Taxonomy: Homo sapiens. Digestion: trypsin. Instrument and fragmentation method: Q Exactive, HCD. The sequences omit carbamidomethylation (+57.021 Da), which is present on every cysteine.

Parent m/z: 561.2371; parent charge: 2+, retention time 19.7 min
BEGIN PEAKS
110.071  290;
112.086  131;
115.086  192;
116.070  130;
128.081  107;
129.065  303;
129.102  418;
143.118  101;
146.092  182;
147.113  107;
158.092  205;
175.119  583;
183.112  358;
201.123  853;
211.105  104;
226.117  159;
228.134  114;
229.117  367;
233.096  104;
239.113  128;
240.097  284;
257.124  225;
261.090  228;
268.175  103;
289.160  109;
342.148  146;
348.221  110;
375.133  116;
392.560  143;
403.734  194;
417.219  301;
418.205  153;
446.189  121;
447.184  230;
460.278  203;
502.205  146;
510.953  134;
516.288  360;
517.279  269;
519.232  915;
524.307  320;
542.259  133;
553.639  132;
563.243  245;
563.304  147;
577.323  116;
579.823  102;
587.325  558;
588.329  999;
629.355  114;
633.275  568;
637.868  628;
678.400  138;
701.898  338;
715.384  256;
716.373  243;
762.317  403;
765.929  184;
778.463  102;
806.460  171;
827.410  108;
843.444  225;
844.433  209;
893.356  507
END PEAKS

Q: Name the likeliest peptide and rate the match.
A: EVMENPSCR [0.99]

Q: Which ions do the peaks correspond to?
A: y4 519.232 | a2 201.123 | y1 175.119 | y5 633.275 | y7 893.356 | y6 762.317 | b2 229.117 | y7^2 447.184 | y1-NH3 158.092 | y4-NH3 502.205 | b3-H2O 342.148 | immonium R-NH3 112.086 | int. MEN 375.133 | b2-H2O 211.105

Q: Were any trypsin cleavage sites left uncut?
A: None were missed.

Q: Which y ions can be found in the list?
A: y1, y4, y5, y6 and y7.

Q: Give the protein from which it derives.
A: AT-rich interactive domain-containing protein 2 (ARID2, Q68CP9), residues 1264 to 1272.